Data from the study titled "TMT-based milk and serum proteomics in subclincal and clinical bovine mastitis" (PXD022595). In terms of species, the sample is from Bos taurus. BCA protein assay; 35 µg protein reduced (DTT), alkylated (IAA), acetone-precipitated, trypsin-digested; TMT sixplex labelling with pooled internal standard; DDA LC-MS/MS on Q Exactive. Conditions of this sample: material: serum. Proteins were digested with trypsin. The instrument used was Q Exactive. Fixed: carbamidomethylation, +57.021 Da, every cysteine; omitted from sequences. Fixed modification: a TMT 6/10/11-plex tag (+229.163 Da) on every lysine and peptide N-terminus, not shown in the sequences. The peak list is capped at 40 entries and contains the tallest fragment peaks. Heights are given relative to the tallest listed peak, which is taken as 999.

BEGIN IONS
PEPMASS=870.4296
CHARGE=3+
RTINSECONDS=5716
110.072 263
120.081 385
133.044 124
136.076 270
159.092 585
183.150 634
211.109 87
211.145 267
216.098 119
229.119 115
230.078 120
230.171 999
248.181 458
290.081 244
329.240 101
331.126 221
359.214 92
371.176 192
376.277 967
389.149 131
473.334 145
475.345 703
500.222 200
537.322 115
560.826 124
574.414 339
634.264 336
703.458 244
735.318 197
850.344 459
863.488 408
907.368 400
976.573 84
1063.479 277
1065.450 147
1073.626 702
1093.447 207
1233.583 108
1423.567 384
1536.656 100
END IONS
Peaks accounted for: 376.277 = y(1) +K, 475.345 = y(2) +V, 574.414 = y(3) +V, 703.458 = y(4) +E, 863.488 = y(5) +C, 976.573 = y(6) +I, 1073.626 = y(7) +P, 359.214 = b(1) +E, 735.318 = b(4) +CDT, 850.344 = b(5) +N[+0.9840], 907.368 = b(6) +G, 1093.447 = b(7) +W, 1423.567 = b(10) +TND, 1536.656 = b(11) +I, 1065.450 = a(7), 183.150 = int. IP-CO, 211.145 = int. IP, 216.098 = int. TN, 229.119 = int. DI, 230.078 = int. ND, 290.081 = int. CE, 331.126 = int. TND, 371.176 = int. PIC, 389.149 = int. CEV, 500.222 = int. PICE, 133.044 = Imm-C(cam), 159.092 = Imm-W, 230.171 = whole tag
Putative peptide: ECDTN[+0.9840]GWTNDIPICEVVK
Confidence: firm
Not ruled out: none
Formula: C106[13C]8H179N25[15N]2O38S2 | Share of listed intensity explained: 78% | Backbone bonds with an ion: 13 of 17 | Order taken from the database: C2-T4, T8-D10